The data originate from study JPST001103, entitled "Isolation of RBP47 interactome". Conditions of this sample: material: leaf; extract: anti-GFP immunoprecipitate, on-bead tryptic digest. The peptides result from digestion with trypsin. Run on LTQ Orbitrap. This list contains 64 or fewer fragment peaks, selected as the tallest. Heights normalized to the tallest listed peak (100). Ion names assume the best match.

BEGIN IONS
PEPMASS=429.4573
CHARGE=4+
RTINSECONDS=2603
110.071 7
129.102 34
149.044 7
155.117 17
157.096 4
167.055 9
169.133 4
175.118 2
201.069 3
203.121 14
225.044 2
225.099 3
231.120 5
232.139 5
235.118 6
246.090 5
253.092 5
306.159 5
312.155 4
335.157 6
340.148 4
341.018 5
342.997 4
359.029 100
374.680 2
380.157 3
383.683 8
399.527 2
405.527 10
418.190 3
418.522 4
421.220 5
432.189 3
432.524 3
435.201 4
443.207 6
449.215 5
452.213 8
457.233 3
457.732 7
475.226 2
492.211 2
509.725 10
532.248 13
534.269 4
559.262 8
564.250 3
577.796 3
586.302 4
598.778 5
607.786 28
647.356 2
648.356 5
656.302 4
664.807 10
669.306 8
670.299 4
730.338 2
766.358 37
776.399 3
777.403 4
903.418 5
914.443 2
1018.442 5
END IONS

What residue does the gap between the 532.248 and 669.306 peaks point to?
A difference of 137.058 is observed; it matches histidine (H), residue mass 137.059.

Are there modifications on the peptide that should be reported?
The answer is no.

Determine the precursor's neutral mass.
By the relation M = (m/z − 1.00728) × 4, M is 1713.800 Da.

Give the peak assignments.
y1 = 175.118; y2 = 232.139; y5 = 475.226; y6 = 532.248; y7 = 669.306; y7 2+ = 335.157; y8 = 766.358; y8 2+ = 383.683; y9 = 903.418; y9 2+ = 452.213; y10 = 1018.442; y10 2+ = 509.725; y11 2+ = 559.262; y12 2+ = 607.786; y12 3+ = 405.527; y13 2+ = 664.807; b2 = 157.096; y8-H2O 2+ = 374.680; y9-H2O 2+ = 443.207; y12-H2O 2+ = 598.778; a2 = 129.102; int. DH-CO = 225.099; int. HP = 235.118; int. MN = 246.090; int. DH = 253.092; int. PVD = 312.155; int. PVDH = 449.215; imm. H = 110.071

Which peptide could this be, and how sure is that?
GVVMNPVDHPHGGGEGR, almost certain, 99%
Another precursor seems to contribute: IEKHELVEMR/3 at m/z 428.56, with y2 = 306.159; y3 = 435.201; y4 = 534.269; y5 = 647.356; y6 = 776.399